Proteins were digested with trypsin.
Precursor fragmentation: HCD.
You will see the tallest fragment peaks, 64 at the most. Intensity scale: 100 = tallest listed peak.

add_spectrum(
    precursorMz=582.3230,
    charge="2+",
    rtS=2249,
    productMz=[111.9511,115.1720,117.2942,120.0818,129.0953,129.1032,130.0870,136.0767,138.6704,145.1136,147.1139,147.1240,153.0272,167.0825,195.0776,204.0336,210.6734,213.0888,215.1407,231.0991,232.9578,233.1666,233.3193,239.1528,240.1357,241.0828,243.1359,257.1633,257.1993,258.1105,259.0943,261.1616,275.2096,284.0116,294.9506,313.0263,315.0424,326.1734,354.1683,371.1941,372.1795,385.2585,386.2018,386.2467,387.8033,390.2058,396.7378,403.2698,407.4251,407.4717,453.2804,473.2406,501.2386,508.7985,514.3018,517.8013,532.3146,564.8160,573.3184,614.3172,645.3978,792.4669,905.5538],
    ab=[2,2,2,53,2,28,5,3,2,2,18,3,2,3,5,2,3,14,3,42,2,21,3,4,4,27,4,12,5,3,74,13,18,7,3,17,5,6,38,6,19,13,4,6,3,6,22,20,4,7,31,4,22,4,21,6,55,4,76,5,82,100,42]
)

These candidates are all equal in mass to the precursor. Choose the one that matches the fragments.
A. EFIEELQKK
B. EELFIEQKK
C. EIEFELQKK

Option B.

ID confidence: 99%
Marked peaks: imm. F = 120.08 | y1-H2O = 129.10 | y1-NH3 = 130.09 | y1 = 147.11 | int EL-CO = 215.14 | a2 = 231.10 | int LF-CO = 233.17 | b2-H2O = 241.08 | int EL = 243.14 | int QK = 257.16 | y2-H2O = 257.20 | int EQ = 258.11 | b2 = 259.09 | int LF = 261.16 | y2 = 275.21 | b3-H2O = 354.17 | int IEQ = 371.19 | b3 = 372.18 | y3-H2O = 385.26 | y3-NH3 = 386.25 | int ELF = 390.21 | y6^2 = 396.74 | y3 = 403.27 | y7^2 = 453.28 | b4-H2O = 501.24 | y8-H2O^2 = 508.80 | y4-H2O = 514.30 | y8^2 = 517.80 | y4 = 532.31 | prec-H2O^2 = 573.32 | b5-H2O = 614.32 | y5 = 645.40 | y6 = 792.47 | y7 = 905.55